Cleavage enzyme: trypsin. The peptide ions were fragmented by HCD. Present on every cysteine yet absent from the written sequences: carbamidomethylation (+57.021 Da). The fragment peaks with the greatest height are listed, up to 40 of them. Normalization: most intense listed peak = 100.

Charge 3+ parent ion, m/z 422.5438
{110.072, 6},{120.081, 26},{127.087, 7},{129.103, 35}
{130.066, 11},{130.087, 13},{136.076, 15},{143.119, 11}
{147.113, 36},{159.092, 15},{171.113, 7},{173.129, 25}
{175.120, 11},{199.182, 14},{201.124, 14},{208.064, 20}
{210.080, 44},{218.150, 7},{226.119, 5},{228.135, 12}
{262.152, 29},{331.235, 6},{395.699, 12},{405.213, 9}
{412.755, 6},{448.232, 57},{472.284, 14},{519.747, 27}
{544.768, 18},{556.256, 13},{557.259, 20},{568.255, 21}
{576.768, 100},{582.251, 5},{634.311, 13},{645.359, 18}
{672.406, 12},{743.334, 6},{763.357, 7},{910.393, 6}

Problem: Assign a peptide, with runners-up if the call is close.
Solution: INKM(+15.99)EWWSR, probability 99%

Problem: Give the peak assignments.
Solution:
175.12 y1
262.15 y2
448.23 y3
634.31 y4
763.36 y5
910.39 y6
519.75 y7^2
576.77 y8^2
228.14 b2
544.77 y8-CH4SO^2
568.26 y8-NH3^2
159.09 imm. W

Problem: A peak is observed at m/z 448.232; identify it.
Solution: mz=448.232; ion=y3; description=the last 3 residues (WSR), charge 1+

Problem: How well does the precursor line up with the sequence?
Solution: The mass error is +5.8 ppm, as the calculated m/z is 422.5414.

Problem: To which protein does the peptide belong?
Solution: Nuclear migration protein nudC (NUDC, Q9Y266), residues 248 to 256.

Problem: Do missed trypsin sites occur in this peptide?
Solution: n = 1; after K3.